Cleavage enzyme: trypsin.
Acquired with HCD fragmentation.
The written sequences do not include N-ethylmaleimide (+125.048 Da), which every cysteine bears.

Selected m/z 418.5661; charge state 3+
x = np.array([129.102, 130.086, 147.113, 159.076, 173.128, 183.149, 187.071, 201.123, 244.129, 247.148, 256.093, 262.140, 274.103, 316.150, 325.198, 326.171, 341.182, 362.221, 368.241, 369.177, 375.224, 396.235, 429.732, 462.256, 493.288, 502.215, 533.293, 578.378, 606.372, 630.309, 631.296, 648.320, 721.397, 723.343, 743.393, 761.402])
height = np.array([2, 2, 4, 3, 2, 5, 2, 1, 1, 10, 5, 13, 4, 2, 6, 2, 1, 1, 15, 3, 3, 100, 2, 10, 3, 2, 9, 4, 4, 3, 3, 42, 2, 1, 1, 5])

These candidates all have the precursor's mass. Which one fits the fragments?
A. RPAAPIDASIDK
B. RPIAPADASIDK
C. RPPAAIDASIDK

Which one? A, RPAAPIDASIDK. b and y ions with a match: 14 for A, 8 for B and 11 for C.

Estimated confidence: confident, 99%
Peak annotations: 129.102 [y_1-H2O+], 130.086 [y_1-NH3+], 147.113 [y_1+], 159.076 [internal-AS], 173.128 [internal-SI-CO], 187.071 [internal-DA], 201.123 [internal-SI], 244.129 [y_2-H2O+], 247.148 [b_5++], 256.093 [internal-DAS-H2O], 262.140 [y_2+], 274.103 [internal-DAS], 316.150 [y_6-NH3++], 325.198 [b_3+], 326.171 [internal-PID], 368.241 [a_4+], 375.224 [y_3+], 396.235 [b_4+], 429.732 [y_8++], 462.256 [y_4+], 493.288 [b_5+], 533.293 [y_5+], 578.378 [a_6+], 606.372 [b_6+], 630.309 [y_6-H2O+], 631.296 [y_6-NH3+], 648.320 [y_6+], 721.397 [b_7+], 743.393 [y_7-H2O+], 761.402 [y_7+]